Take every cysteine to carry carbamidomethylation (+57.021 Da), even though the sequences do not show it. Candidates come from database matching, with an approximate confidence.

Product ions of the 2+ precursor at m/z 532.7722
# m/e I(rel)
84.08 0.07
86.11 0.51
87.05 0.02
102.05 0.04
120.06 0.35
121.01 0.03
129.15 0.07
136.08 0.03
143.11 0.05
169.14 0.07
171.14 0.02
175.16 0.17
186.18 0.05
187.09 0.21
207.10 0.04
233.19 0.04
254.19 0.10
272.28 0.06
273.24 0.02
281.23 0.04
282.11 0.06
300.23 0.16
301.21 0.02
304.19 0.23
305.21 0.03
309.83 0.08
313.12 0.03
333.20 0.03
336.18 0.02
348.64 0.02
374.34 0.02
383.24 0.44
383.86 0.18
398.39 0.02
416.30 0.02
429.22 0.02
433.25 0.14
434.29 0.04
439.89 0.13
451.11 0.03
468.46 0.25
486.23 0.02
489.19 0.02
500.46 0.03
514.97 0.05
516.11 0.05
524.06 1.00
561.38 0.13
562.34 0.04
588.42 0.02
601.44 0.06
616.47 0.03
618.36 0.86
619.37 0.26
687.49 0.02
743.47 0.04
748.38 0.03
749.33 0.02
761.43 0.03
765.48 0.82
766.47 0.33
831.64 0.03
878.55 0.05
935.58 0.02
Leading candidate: EGIFGKEER (prob. 99%)
Chemical formula: C46H73N13O16; Theoretical neutral mass: 1063.5298 Da; Bonds covered: 8 of 8; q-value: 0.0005; Protein: CRAL/TRIO domain-containing protein (TGRH88_002040, A0A7J6KF14); Species: Toxoplasma gondii; Neutral mass: 1063.530 Da; Order not fixed by the main ion series: none
Assigned peaks:
- 524.06: precursor-H2O++
- 618.36: y5
- 765.48: y6
- 86.11: L/I immonium
- 383.24: y6++
- 120.06: F immonium
- 766.47: y6 isotope
- 619.37: y5 isotope
- 468.46: y8++
- 304.19: y2
- 187.09: b2
- 175.16: y1
- 300.23: b3
- 433.25: y3
- 561.38: y4
- 439.89: y7++
- 169.14: b2-H2O
- 282.11: b3-H2O
- 878.55: y7
- 562.34: y4 isotope
- 281.23: y4++
- 743.47: b7-H2O
- 102.05: a1
- 434.29: y3 isotope
- 748.38: y6-NH3
- 761.43: b7
- 416.30: y3-NH3
- 935.58: y8
- 486.23: b5-H2O
- 429.22: b4-H2O

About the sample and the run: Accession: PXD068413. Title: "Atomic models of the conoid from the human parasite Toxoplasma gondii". The sample was sourced from Toxoplasma gondii. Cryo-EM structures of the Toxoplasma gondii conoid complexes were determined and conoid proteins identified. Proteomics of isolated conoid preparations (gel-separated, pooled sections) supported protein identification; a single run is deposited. Digestion enzyme: trypsin. Note that the instrument was Orbitrap Eclipse. The fragment scans are low resolution (about ±0.5 m/z).